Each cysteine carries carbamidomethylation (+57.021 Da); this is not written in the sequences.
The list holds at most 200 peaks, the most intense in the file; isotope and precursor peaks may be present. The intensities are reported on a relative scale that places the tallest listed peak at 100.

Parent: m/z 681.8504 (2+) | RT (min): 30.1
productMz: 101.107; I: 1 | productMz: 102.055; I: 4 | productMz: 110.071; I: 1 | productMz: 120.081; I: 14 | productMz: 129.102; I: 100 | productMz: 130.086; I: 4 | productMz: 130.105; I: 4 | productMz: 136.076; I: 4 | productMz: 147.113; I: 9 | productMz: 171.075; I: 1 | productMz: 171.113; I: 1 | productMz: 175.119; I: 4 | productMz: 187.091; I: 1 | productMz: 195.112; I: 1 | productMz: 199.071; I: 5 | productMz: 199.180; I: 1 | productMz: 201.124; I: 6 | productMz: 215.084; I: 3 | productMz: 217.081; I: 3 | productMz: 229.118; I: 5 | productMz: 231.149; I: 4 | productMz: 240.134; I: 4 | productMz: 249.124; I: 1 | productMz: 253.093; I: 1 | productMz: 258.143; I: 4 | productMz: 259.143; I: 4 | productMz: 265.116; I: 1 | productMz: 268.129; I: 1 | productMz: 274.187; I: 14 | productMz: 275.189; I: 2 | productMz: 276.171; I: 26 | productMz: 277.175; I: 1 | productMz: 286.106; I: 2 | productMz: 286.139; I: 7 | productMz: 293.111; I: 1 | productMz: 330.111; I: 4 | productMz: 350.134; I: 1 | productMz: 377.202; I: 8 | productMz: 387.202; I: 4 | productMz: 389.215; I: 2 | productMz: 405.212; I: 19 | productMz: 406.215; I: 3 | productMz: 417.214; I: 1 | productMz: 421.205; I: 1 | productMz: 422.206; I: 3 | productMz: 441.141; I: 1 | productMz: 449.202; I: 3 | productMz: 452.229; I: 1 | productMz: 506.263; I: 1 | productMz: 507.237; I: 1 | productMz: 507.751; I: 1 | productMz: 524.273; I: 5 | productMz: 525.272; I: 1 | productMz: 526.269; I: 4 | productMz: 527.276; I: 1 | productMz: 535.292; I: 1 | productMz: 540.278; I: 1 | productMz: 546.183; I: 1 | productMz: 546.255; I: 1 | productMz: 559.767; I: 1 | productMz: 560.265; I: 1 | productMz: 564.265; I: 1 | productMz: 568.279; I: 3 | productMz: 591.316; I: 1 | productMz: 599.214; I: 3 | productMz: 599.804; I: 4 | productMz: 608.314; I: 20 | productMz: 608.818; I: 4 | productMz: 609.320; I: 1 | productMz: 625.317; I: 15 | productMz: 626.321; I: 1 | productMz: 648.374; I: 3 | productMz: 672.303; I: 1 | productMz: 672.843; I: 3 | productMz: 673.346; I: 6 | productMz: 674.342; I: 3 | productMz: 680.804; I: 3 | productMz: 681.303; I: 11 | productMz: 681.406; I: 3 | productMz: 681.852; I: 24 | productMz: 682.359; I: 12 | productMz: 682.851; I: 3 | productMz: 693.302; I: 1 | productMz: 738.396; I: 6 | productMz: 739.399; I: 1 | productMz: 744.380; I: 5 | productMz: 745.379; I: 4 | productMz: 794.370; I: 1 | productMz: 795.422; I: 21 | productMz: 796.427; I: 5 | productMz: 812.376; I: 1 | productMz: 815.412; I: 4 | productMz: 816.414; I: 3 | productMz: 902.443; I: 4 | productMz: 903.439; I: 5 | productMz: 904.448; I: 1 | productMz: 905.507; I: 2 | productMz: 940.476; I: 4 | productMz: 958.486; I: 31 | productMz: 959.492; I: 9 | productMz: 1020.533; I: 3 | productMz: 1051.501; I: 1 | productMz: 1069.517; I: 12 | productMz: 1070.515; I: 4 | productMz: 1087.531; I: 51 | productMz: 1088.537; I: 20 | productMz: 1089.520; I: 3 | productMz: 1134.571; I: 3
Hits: {"FKEYGITFTEK": "99%"}
Modified residues: none
Formula: C65H95N13O19
Mass error: -0.3 ppm
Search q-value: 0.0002
Precursor neutral mass: 1361.686 Da
Interpreted peaks:
Imm-K	101.107
Imm-E	102.055
Imm-F	120.081
y1-H2O+	129.102
y1-NH3+	130.086
y1-H2O+ iso1	130.105
Imm-Y	136.076
y1+	147.113
internal GI	171.113
internal TF	249.124
y2-H2O+	258.143
internal EY-CO	265.116
b2+	276.171
b2+ iso1	277.175
internal EY	293.111
internal EYG	350.134
y3+	377.202
b3-H2O+	387.202
b3+	405.212
b3+ iso1	406.215
internal KEY	421.205
y4-H2O+	506.263
y4+	524.273
y4+ iso1	525.272
a4+	540.278
b4+	568.279
y10-NH3++	599.804
y10++	608.314
y10++ iso1	608.818
y10++ iso2	609.320
y5+	625.317
y5+ iso1	626.321
precursor-H2O++	672.843
precursor++	681.852
precursor++ iso1	682.359
y6+	738.396
y6+ iso1	739.399
y7+	795.422
y7+ iso1	796.427
y8-H2O+	940.476
y8+	958.486
y8+ iso1	959.492

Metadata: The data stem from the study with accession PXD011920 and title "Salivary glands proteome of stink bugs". Sample details: material: salivary glands (mature females); extract: soluble protein, trypsin digest. Protease: trypsin. For these measurements the instrument was Q Exactive Plus.